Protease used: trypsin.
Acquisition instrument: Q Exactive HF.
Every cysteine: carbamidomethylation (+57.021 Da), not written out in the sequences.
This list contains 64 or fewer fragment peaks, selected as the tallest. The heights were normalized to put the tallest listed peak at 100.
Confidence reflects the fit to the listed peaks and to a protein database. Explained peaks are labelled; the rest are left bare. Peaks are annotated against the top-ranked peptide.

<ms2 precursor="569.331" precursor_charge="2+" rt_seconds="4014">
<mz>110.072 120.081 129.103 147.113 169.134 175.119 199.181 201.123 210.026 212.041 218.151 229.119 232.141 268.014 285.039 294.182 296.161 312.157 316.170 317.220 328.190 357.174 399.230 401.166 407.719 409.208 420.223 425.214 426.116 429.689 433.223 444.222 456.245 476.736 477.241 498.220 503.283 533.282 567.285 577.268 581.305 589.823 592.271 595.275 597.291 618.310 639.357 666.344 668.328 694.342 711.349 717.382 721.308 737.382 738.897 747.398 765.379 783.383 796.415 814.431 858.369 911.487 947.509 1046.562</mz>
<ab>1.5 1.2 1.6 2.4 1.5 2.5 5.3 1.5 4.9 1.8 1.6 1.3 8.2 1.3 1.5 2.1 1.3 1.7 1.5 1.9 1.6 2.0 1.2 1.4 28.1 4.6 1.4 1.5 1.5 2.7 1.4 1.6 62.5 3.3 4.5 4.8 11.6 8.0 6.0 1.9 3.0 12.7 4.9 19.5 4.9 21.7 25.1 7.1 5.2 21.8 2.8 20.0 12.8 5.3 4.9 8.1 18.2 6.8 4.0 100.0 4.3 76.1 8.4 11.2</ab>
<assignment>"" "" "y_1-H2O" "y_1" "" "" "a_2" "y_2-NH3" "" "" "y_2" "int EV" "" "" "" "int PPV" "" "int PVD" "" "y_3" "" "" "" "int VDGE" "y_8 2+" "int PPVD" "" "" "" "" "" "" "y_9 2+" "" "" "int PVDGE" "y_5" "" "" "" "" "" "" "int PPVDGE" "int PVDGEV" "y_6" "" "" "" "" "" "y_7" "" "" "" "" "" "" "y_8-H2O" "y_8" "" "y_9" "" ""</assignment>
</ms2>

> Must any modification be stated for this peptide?
No, none to report.

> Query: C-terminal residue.
Lysine, i.e. K.

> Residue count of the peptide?
11 residues long.

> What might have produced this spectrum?
- LLPPVDGEVAK, 0.99

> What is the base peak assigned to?
The ion y_8 gives the peak at m/z 814.431; it corresponds to the last 8 residues (PVDGEVAK), charge 1+.

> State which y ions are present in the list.
y1, y2, y3, y5, y6, y7, y8 and y9.

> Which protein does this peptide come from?
Dihydrolipoyl dehydrogenase (BN1205_043130, B9QF24, Toxoplasma gondii), residues 258 to 268.

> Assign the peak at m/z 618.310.
It is y_6 at m/z 618.310: the last 6 residues (DGEVAK), charge 1+.